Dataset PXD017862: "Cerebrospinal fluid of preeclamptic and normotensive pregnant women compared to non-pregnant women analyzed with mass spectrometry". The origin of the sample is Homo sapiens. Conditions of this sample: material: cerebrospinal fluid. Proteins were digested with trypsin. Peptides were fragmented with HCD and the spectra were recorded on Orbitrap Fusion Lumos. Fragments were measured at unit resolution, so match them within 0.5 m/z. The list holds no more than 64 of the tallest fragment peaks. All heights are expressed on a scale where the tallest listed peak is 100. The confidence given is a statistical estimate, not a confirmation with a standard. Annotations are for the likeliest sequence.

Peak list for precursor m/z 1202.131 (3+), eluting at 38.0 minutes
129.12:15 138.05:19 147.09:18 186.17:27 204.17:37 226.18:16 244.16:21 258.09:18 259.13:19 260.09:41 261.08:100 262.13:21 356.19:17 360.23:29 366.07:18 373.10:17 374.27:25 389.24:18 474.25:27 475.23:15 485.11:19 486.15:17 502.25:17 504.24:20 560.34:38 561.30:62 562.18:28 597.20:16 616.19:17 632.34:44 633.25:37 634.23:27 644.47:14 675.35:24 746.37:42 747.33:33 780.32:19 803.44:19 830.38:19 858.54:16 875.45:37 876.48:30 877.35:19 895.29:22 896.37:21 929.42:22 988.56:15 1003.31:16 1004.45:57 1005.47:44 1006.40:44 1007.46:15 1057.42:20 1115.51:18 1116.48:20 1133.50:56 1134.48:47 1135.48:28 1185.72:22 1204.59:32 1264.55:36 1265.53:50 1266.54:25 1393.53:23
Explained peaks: 129.12 [y1-H2O+], 147.09 [y1+], 244.16 [y2-NH3+], 260.09 [b2+], 261.08 [y2+], 360.23 [y3+], 389.24 [b3+], 474.25 [y4+], 504.24 [b4+], 561.30 [y5+], 562.18 [y5+ isotope], 616.19 [b5-NH3+], 632.34 [y6+], 746.37 [y7+], 780.32 [b6+], 875.45 [y8+], 895.29 [b7+], 1004.45 [y9+], 1005.47 [y9+ isotope], 1115.51 [y10-H2O+], 1116.48 [y10-NH3+], 1133.50 [y10+], 1134.48 [y10+ isotope], 1264.55 [y11+], 1393.53 [y12+]
Sequence: MQEDEFDQGN(+0.98)QEQEDNSNAEMEEENASNVNK at M+1
Match confidence: 10%
Not ruled out: MQEDEFDQGNQ(+0.98)EQ(+0.98)EDNSNAEMEEENASNVNK, probability 5%; MQEDEFDQ(+0.98)GNQEQ(+0.98)EDNSNAEMEEENASNVNK, probability 5%; MQEDEFDQGNQEQ(+0.98)EDN(+0.98)SNAEMEEENASNVNK, probability 5%; anything else, probability 75%
Observed mass: 3603.371 Da (M+1 peak)